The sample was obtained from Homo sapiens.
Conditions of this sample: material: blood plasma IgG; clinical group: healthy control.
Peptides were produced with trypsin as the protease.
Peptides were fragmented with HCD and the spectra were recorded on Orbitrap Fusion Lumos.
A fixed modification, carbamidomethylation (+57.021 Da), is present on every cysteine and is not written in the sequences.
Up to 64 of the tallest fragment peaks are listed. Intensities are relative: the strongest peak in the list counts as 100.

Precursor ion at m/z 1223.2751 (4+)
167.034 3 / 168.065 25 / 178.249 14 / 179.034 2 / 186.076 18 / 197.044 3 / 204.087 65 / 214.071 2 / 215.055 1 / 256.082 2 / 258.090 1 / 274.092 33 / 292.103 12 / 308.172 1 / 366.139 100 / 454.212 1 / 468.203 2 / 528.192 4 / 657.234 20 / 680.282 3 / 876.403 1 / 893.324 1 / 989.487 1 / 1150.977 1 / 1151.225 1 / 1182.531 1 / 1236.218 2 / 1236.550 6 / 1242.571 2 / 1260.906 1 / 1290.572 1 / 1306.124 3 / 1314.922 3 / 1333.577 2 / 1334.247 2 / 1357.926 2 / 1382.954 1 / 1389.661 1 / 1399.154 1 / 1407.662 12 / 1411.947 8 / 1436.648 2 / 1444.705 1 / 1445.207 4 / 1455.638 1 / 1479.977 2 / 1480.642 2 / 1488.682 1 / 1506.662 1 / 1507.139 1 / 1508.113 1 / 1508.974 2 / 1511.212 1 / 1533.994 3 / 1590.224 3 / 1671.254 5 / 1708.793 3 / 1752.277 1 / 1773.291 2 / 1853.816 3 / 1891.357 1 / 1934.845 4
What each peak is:
b3 308.17
b4 468.20
b6 680.28
b8 876.40
b9 989.49
y15-NH3 1506.66
ox HexNAc-2H2O 168.07
ox HexNAc-H2O 186.08
ox HexNAc 204.09
ox NeuAc-H2O 274.09
ox NeuAc 292.10
ox HexHexNAc 366.14
ox Hex2HexNAc 528.19
ox HexHexNAcNeuAc 657.23
Y0²⁺ 1306.12
Y1²⁺ 1407.66
Y3²⁺ 1590.22
Y4²⁺ 1671.25
Y5²⁺ 1752.28
internal CP 258.09
Candidates:
#1 LGHCPDPVLVNGEFSSSGPVN(HexNAc5Hex6NeuAc1)VSDK (strong, 90%)
PTMs: an N-glycan of composition HexNAc5Hex6NeuAc1 on N21
Elemental formula: C199H317N37O102S
Error: +4.8 ppm
Explained intensity: 76%
Cleavages seen: 5 of 24
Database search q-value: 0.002
Source protein: C4b-binding protein beta chain (C4BPB, P20851)
Organism: Homo sapiens
Measured neutral mass: 4889.071 Da